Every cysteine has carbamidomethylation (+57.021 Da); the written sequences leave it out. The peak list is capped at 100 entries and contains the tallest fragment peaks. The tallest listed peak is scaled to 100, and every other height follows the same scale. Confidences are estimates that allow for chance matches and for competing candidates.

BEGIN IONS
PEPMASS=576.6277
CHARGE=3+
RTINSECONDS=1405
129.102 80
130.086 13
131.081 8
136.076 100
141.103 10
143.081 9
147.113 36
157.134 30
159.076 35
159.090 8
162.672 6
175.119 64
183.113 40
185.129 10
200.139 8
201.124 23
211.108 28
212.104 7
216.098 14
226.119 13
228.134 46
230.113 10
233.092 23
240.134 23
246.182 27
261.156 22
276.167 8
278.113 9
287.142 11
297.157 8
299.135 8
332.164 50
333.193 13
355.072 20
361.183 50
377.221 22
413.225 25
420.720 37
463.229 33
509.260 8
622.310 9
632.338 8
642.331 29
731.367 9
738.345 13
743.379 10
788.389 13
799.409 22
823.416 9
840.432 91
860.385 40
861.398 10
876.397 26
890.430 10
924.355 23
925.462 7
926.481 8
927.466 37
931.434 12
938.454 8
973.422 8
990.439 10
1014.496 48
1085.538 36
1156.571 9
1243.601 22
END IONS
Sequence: LNTGVSAASSPTTQHTR (confidence 0.99)
Modifications: none; Elemental formula: C70H118N24O27; Monoisotopic mass: 1726.8598 Da; Error: +0.8 ppm; Observed mass: 1726.861 Da; Residues whose order the peaks leave open: L1-N2, T3-V5, T13-Q14
Assignments: y7 840.432 | y1 175.119 | y9 1014.496 | b2 228.134 | y8 927.466 | y7++ 420.720 | y10 1085.538 | y5 642.331 | b2-NH3 211.108 | y3 413.225 | y12 1243.601 | y6 743.379 | internal SAA 230.113 | y12++ 622.310 | y11 1156.571 | a2 200.139 | y2 276.167 | internal SAA-H2O 212.104

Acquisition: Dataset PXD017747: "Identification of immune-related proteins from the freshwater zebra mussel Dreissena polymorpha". Species: Dreissena polymorpha. Proteins were digested with trypsin. The spectra were recorded on Q Exactive HF.